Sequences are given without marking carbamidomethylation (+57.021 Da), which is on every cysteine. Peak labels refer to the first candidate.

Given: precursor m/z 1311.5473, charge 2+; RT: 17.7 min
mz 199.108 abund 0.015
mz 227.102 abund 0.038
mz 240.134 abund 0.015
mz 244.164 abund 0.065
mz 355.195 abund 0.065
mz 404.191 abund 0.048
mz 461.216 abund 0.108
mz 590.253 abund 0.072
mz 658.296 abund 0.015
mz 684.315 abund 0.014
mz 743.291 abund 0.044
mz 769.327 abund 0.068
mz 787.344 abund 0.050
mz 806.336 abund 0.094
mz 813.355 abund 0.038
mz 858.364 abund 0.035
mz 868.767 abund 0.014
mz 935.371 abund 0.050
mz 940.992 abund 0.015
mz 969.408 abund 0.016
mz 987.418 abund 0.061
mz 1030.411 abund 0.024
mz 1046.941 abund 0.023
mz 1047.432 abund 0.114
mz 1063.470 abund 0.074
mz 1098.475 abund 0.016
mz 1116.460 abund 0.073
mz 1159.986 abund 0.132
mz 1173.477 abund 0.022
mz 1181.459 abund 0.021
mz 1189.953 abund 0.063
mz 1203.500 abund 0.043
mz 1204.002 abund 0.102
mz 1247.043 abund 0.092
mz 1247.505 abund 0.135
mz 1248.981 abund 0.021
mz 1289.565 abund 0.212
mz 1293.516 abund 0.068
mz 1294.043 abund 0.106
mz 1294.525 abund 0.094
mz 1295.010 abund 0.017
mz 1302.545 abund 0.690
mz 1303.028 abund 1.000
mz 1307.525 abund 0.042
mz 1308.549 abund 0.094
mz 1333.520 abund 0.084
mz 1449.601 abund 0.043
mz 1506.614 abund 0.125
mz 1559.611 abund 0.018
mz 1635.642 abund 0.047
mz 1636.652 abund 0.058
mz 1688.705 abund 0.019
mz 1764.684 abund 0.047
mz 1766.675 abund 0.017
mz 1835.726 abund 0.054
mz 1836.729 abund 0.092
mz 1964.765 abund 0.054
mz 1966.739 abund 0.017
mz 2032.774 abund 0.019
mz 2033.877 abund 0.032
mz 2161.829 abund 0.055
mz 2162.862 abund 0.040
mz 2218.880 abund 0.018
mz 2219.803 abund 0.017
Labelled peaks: 244.16 y2 +PK, 404.19 y3 +C, 461.22 y4 +G, 590.25 y5 +E, 806.34 y7 +SE, 935.37 y8 +E, 1063.47 y9 +K, 1289.57 y11 +PE, 1449.60 y12 +C, 1506.61 y13 +G, 1635.64 y14 +E, 1764.68 y15 +E, 1835.73 y16 +A, 1964.77 y17 +E, 1046.94 y18(2+) +K, 1159.99 y20(2+) +PE, 1203.50 y21(2+) +S, 1247.04 y22(2+) +S, 658.30 b6, 787.34 b7 +E, 858.36 b8 +A, 987.42 b9 +E, 1116.46 b10 +E, 1173.48 b11 +G, 1333.52 b12 +C, 1559.61 b14 +PE, 2161.83 b19, 2218.88 b20 +G, 1189.95 b21(2+) +C, 769.33 b7-H2O, 969.41 b9-H2O, 1098.48 b10-H2O, 1181.46 b21-NH3(2+), 1302.55 parent-H2O(2+), 1303.03 parent-NH3(2+), 199.11 internal PE-CO, 227.10 internal PE, 355.20 internal PEK, 684.32 internal PEKEAE, 1204.00 y21(2+) isotope, 1636.65 y14 isotope, 1836.73 y16 isotope
Proposed peptide: ESSPEKEAEEGCPEKESEEGCPK
Conf.: high
Not ruled out: none
Monoisotopic mass: 2621.0745 Da; Mass error: +2.1 ppm; From protein: 17S U2 SnRNP complex component HTATSF1 (HTATSF1, O43719); Residues: 451-473; Precursor neutral mass: 2621.080 Da

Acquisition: Material from Homo sapiens was analysed. Experimental condition: strain: LoVo. Cleavage enzyme: trypsin. MS/MS fragmentation: HCD.